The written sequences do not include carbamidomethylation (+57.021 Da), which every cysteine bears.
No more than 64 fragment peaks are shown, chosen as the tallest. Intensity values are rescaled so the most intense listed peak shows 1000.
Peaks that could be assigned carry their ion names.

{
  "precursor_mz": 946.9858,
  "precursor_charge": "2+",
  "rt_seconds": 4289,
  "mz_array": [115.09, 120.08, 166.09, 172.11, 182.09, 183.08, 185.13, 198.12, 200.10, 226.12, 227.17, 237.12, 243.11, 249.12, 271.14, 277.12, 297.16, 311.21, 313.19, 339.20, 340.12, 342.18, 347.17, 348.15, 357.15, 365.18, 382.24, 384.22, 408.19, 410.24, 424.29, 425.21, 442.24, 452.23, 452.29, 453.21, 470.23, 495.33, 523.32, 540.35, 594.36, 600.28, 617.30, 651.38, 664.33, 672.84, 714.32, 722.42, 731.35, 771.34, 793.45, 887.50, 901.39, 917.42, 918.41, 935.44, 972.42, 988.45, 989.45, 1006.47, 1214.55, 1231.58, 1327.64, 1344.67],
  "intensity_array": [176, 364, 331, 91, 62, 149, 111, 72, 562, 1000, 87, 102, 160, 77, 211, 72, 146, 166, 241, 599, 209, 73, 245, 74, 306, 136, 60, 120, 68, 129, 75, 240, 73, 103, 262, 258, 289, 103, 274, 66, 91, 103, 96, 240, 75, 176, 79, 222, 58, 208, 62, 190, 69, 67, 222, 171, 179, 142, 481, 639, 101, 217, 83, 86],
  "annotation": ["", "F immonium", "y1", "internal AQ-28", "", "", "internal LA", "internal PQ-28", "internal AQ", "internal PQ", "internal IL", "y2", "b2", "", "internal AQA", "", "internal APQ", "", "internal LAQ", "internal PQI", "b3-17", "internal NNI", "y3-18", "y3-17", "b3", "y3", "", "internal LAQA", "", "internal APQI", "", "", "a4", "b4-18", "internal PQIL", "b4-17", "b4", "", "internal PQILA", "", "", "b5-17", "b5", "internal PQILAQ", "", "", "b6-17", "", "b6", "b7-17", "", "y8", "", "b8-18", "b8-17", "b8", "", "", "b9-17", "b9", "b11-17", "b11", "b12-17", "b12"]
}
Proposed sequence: QNNIFNGFAPQILAQAF, probability 99%
Modifications: none
Chemical formula: C88H129N23O24
Precursor mass error: -0.5 ppm
Matched intensity: 81%
Cleavages seen: 12 of 16
Peptide ends: one end was not made by the enzyme
Stretches of unproven order: Q1-N2, G7-F8, P10-Q11, L13-A14

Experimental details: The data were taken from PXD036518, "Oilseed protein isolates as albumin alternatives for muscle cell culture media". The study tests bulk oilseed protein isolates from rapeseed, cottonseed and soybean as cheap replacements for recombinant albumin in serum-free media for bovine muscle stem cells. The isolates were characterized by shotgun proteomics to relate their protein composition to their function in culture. Sample conditions: organism: Brassica napus; material: rapeseed protein isolate; extract: alkaline extraction, acid precipitation, soluble at pH 7.2, ultrafiltration 3 kDa. Enzyme: trypsin. Spectra were recorded on Orbitrap Exploris 480 using HCD fragmentation.